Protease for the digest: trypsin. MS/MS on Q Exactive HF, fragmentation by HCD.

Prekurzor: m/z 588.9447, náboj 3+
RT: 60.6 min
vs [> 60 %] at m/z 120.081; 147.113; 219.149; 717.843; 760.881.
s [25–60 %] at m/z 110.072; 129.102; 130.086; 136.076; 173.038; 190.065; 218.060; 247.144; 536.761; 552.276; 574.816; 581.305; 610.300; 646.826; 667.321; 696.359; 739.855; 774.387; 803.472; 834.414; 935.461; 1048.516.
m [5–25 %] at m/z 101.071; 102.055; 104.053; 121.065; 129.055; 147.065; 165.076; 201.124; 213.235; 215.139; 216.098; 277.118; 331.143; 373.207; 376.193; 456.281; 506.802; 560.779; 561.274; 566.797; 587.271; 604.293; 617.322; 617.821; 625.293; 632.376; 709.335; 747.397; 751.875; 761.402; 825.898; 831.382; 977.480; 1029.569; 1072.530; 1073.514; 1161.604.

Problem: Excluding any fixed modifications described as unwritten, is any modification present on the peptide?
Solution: Nope.

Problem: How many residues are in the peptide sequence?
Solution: 15 residues.

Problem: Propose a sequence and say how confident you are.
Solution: NCLTNFHGMDLTRDK
Confidence: 0.99
Other contenders: n/a

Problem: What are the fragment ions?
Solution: y(1) (147.113), y(5) (632.376), y(6) (747.397), y(8) (935.461), y(9) (1072.530), y(9)²⁺ (536.761), y(10)²⁺ (610.300), y(11)²⁺ (667.321), y(12)²⁺ (717.843), y(13)²⁺ (774.387), y(14)²⁺ (825.898), b(2) (218.060), b(3) (331.143), y(1)-H2O (129.102), y(1)-NH3 (130.086), y(12)-NH3²⁺ (709.335), a(2) (190.065), immonium M (104.053), immonium H (110.072), immonium F (120.081)
Probable second peptide in the scan: VFEVMLATDRSHYAK/3 at m/z 589.64, with b(2) (247.144), y(6) (761.402), y(8) (977.480), y(9) (1048.516), y(10) (1161.604)